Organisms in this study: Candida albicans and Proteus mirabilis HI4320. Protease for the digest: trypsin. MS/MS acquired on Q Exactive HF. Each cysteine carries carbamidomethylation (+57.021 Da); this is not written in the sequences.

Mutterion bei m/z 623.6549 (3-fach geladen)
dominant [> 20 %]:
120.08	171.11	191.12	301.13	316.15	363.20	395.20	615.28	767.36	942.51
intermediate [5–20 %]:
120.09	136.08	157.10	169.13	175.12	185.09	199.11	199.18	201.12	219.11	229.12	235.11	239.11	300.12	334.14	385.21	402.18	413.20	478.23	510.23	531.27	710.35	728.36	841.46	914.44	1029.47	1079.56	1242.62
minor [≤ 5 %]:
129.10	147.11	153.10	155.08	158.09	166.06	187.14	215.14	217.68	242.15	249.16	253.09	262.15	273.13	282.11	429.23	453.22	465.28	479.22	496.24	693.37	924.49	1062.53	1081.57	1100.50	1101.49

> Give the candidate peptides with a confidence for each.
* TPSDLIYHTLLHDTSR - 0.99

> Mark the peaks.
{"136.08": "Y immonium", "158.09": "y1-17", "171.11": "a2", "175.12": "y1", "199.11": "b2", "262.15": "y2", "282.11": "int PSD-18", "300.12": "int PSD", "316.15": "int SDL", "363.20": "y3", "402.18": "int YHT", "413.20": "int PSDL", "429.23": "int SDLI", "465.28": "int HTLL", "478.23": "y4", "496.24": "b5-18", "531.27": "y9-18^2", "615.28": "y5", "728.36": "y6", "841.46": "y7", "924.49": "y8-18", "942.51": "y8", "1062.53": "y9-17", "1079.56": "y9", "1242.62": "y10"}
Probably mixed in: FADFGSLDYGR (2+), giving b2 219.11, b3 334.14, y3 395.20, y4 510.23, y6 710.35, y7 767.36, y8 914.44, y9 1029.47, y10 1100.50